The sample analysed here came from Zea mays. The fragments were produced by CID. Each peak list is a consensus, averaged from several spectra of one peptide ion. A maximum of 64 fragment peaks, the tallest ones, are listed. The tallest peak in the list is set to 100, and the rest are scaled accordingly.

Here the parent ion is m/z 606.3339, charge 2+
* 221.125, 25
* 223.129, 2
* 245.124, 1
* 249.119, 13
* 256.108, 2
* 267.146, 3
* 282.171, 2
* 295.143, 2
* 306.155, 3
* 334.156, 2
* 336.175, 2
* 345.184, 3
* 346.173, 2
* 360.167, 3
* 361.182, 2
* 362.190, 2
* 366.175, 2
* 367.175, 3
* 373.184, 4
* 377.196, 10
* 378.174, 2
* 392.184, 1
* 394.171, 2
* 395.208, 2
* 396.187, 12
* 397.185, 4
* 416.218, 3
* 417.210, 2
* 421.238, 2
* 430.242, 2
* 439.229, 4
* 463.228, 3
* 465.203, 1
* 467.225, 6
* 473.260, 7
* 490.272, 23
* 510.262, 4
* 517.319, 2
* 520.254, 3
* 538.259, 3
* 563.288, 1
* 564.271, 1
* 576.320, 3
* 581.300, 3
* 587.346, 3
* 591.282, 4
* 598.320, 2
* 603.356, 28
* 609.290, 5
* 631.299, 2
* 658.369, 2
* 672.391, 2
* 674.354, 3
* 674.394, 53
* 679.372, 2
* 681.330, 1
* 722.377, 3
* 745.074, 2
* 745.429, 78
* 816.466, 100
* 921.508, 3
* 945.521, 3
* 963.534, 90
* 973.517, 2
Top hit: TFFAAAILAMR
P(correct): 0.99
Alternatives: none close
Mods: none | Formula: C57H90N14O13S | Explained intensity: 86% | Cleavages seen: 8 of 10 | Residues whose order the peaks leave open: T1-F2, M10-R11
Explained peaks: a2 (221.125); b2 (249.119); internal FF-CO (267.146); internal FF (295.143); y2 (306.155); y3-NH3 (360.167); internal FAAA (361.182); internal FFA (366.175); y3 (377.196); b3-H2O (378.174); b3 (396.187); b3 iso1 (397.185); a4 (439.229); b4 (467.225); y4 (490.272); a5 (510.262); b5-H2O (520.254); b5 (538.259); a6 (581.300); b6-H2O (591.282); y5 (603.356); b6 (609.290); y6 (674.394); b7 (722.377); y7 (745.429); y8 (816.466); y9 (963.534)